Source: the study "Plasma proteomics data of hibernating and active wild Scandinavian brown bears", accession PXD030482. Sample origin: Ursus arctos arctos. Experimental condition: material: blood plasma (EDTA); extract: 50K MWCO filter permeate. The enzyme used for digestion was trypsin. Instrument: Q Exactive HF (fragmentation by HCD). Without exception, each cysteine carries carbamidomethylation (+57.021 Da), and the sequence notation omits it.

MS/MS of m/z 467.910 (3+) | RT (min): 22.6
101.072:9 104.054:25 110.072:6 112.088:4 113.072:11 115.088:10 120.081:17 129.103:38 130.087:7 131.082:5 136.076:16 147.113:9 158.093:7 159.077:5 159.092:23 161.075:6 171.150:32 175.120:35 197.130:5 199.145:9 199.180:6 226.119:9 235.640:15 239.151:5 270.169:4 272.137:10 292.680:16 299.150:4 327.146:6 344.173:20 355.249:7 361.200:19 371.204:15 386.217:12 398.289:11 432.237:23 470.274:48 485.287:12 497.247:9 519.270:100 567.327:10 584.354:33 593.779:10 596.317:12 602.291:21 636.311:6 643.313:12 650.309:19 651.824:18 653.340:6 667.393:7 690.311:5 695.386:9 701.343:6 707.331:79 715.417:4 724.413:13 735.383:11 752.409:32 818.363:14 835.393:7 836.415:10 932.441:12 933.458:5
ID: VVRDPQGMSAWR
Confidence: very high
Modifications: none
Calculated mass: 1400.6983 Da
Share of listed intensity explained: 72%
Cleavages seen: 11 of 11
Order not shown by the fragments: none
Fragment ions: imm. Q = 101.072 | imm. M = 104.054 | imm. R-NH3 = 112.088 | int(SA-CO) = 131.082 | y1-NH3 = 158.093 | int(SA) = 159.077 | imm. W = 159.092 | a2 = 171.150 | y1 = 175.120 | b2 = 199.145 | int(PQ) = 226.119 | b4++ = 235.640 | int(RD) = 272.137 | y2-NH3 = 344.173 | b3 = 355.249 | y2 = 361.200 | int(VRD) = 371.204 | y3 = 432.237 | b4 = 470.274 | int(RDPQ) = 497.247 | y4 = 519.270 | b5 = 567.327 | y10-NH3++ = 593.779 | y10++ = 602.291 | y11-NH3++ = 643.313 | y5 = 650.309 | y11++ = 651.824 | a6 = 667.393 | y6-NH3 = 690.311 | b6 = 695.386 | y6 = 707.331 | a7 = 724.413 | b7-NH3 = 735.383 | b7 = 752.409 | y7-NH3 = 818.363 | y7 = 835.393 | y8 = 932.441